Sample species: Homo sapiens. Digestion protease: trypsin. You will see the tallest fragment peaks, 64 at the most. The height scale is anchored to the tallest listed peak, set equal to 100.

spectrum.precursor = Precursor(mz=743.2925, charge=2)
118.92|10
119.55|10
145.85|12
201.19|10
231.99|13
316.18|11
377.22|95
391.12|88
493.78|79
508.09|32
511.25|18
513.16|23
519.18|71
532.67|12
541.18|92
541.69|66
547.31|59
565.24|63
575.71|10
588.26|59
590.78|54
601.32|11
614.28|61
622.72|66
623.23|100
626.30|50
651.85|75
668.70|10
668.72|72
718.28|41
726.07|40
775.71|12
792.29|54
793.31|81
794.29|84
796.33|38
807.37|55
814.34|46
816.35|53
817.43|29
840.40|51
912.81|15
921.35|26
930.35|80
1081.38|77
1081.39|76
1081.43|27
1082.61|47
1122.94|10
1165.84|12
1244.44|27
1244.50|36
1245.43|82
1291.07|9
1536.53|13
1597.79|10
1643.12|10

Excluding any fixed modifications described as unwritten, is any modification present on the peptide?
Yes, carbamidomethylation on C5, carbamidomethylation on C8 and phosphorylation on Y9.

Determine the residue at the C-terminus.
Lysine (K).

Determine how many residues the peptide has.
The peptide has 11 residues.

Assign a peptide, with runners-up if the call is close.
GALYC[Carbamidomethyl]ELC[Carbamidomethyl]Y[Phospho]EK
Confidence: 0.99

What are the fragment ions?
y8 2+ isotope 623.23
y7 2+ 541.18
y7 1081.38
y3 519.18
y8 2+ 622.72
b5 565.24
b7 807.37
y5 792.29
y8 1244.44
y6 921.35

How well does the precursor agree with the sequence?
The theoretical m/z is 743.2931, which gives an error of -0.8 ppm.